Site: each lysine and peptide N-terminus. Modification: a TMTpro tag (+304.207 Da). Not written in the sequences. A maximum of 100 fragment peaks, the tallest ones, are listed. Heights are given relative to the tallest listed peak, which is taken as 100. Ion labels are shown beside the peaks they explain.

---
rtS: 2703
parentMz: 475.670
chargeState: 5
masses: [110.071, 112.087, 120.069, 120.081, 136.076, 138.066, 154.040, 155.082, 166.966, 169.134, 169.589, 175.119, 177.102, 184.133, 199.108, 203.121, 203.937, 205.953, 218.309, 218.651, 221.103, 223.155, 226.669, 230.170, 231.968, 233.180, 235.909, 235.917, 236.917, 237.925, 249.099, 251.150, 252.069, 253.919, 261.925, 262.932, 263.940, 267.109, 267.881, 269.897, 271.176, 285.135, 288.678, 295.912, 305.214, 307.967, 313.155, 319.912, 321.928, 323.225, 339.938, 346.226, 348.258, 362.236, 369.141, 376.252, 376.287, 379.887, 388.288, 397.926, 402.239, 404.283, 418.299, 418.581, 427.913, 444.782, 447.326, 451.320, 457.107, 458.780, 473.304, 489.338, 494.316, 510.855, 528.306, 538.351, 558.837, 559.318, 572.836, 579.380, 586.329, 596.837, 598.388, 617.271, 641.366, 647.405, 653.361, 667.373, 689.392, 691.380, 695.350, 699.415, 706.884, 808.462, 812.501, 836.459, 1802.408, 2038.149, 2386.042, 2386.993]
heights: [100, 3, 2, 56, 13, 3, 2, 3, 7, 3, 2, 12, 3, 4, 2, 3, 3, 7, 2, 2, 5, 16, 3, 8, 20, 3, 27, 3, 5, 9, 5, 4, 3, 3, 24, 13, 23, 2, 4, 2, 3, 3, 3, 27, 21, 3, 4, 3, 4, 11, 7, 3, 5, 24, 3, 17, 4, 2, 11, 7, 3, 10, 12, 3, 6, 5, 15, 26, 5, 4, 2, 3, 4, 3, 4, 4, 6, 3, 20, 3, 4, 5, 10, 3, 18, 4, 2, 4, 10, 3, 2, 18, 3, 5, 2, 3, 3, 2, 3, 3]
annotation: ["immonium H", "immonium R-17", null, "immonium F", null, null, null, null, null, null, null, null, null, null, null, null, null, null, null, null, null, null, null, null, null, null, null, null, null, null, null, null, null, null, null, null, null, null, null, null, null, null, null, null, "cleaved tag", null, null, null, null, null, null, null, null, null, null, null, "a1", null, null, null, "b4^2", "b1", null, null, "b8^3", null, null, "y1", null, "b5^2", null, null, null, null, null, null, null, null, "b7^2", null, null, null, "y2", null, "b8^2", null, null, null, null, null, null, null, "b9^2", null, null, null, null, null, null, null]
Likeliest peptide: VNREIVEHMVQHFK
Certainty: almost certain
Calculated monoisotopic mass: 2373.3237 Da; Explained intensity: 34%; Cleavages seen: 8 of 13; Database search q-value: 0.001; Protein match: Protein argonaute-2 (AGO2, Q9UKV8); Residues: 70-83; Organism: Homo sapiens; Stretches of unproven order: N2-E4, V6-E7, V10-H12

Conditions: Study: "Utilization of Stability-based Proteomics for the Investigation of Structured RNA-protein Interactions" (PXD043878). Source species: Homo sapiens. Sample conditions: strain: LNCaP; material: nuclear lysate. Peptides were produced with trypsin as the protease. The instrument in this experiment was Orbitrap Exploris 480; ions were fragmented by HCD.